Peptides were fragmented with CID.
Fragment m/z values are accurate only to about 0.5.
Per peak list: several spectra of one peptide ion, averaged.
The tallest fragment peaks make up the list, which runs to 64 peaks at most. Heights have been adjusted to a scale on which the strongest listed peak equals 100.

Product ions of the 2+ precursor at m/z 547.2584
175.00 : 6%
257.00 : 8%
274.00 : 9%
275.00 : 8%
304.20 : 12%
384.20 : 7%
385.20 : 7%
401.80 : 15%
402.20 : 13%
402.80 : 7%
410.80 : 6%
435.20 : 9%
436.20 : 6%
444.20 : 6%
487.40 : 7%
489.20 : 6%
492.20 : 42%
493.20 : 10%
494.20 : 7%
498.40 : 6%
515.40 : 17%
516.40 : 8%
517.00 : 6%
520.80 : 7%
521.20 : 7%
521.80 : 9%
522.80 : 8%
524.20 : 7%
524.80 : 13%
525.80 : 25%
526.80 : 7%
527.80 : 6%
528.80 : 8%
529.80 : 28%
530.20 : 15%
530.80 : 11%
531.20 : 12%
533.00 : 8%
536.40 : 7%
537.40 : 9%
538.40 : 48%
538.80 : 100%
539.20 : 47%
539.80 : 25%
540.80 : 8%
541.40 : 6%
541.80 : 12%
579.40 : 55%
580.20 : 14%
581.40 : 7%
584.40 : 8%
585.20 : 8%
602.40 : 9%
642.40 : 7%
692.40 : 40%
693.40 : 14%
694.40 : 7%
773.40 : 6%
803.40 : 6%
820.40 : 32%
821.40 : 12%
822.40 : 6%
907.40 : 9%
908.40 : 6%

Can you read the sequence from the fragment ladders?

The precursor ion at m/z 547.2584 carries charge 2+, so its neutral mass is 1092.502 Da.

y series read C-terminus first; origin at water plus a proton (19.018):
y1 175.00: +155.98 = R
y2 304.20: +129.20 = E
y3 435.20: +131.00 = M
y4 492.20: +57.00 = G
y5 579.40: +87.20 = S
y6 692.40: +113.00 = L/I
y7 820.40: +128.00 = K/Q
y8 907.40: +87.00 = S
Beyond the last y ion, up to the whole peptide (MH+): 186.11 = W

The b ladder begins at 1.007 (a proton) and is read from the N-terminus:
b2 274.00: +272.99 = a gap that may be S + W (this step gives no order)
b3 402.20: +128.20 = K/Q
b4 515.40: +113.20 = L/I
b5 602.40: +87.00 = S

The spectrum matches WSQLSGMER, whose calculated mass is 1092.502 Da. Telling L from I or K from Q takes more than these masses.

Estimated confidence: 99%
Peak labels: 175.00 -> y1, 274.00 -> b2, 304.20 -> y2, 384.20 -> b3-H2O, 402.20 -> b3, 410.80 -> y7++, 435.20 -> y3, 492.20 -> y4, 493.20 -> y4 M+1, 498.40 -> b4-NH3, 515.40 -> b4, 516.40 -> b4 M+1, 538.40 -> parent-H2O++, 579.40 -> y5, 584.40 -> b5-H2O, 602.40 -> b5, 642.40 -> b6-NH3, 692.40 -> y6, 693.40 -> y6 M+1, 773.40 -> b7-NH3, 803.40 -> y7-NH3, 820.40 -> y7, 821.40 -> y7 M+1, 907.40 -> y8, 908.40 -> y8 M+1